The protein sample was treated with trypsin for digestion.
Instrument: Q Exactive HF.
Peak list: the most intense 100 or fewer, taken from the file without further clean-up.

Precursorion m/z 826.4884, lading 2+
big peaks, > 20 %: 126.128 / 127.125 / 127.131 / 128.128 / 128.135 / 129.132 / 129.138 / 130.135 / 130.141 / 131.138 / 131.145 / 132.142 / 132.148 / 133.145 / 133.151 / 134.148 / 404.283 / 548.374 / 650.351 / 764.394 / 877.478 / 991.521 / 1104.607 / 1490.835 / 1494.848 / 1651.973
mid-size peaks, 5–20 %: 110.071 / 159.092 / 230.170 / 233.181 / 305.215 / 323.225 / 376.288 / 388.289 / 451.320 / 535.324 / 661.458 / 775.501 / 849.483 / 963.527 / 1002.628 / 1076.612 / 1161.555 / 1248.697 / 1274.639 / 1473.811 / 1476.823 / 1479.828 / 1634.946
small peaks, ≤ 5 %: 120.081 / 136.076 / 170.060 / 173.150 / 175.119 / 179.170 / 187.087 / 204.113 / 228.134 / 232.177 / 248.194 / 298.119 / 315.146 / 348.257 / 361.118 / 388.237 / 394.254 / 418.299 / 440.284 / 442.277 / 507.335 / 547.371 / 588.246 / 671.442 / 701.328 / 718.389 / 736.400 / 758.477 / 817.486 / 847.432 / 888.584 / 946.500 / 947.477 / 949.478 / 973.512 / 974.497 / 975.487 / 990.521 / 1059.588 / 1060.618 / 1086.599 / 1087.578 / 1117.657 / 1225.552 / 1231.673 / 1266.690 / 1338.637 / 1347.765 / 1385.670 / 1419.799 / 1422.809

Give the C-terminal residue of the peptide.
Lysine, symbol K.

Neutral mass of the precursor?
Taking the proton mass 1.00728 off the m/z and then multiplying by 2 gives 1650.962 Da.

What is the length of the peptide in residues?
9 amino acid residues.

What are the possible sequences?
[+304.2071]-VMDNLNLPK[+304.2071]
Reliability: strong, 90%

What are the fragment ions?
126.13 (tag reporter), 127.13 (tag reporter), 127.13 (tag reporter), 128.13 (tag reporter), 128.14 (tag reporter), 129.13 (tag reporter), 129.14 (tag reporter), 130.14 (tag reporter), 130.14 (tag reporter), 131.14 (tag reporter), 131.15 (tag reporter), 132.14 (tag reporter), 132.15 (tag reporter), 133.15 (tag reporter), 133.15 (tag reporter), 134.15 (tag reporter), 228.13 (internal-NL), 305.22 (intact tag), 361.12 (internal-MDN), 376.29 (a(1)), 404.28 (b(1)), 451.32 (y(1)), 507.34 (a(2)), 535.32 (b(2)), 548.37 (y(2)), 650.35 (b(3)), 661.46 (y(3)), 736.40 (a(4)), 758.48 (y(4)-NH3), 764.39 (b(4)), 775.50 (y(4)), 817.49 (precursor-H2O 2+), 849.48 (a(5)), 877.48 (b(5)), 888.58 (y(5)), 963.53 (a(6)), 973.51 (b(6)-H2O), 974.50 (b(6)-NH3), 991.52 (b(6)), 1002.63 (y(6)), 1076.61 (a(7)), 1086.60 (b(7)-H2O), 1087.58 (b(7)-NH3), 1104.61 (b(7)), 1117.66 (y(7)), 1231.67 (y(8)-NH3), 1248.70 (y(8)), 1651.97 (precursor)

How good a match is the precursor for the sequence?
That is an error of -0.1 ppm, since the calculated m/z is 826.4885.

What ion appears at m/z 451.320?
m/z 451.320 is y(1): the last residue (K), charge 1+.

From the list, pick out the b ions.
b1, b2, b3, b4, b5, b6 and b7.

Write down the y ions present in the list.
y1, y2, y3, y4, y5, y6, y7 and y8.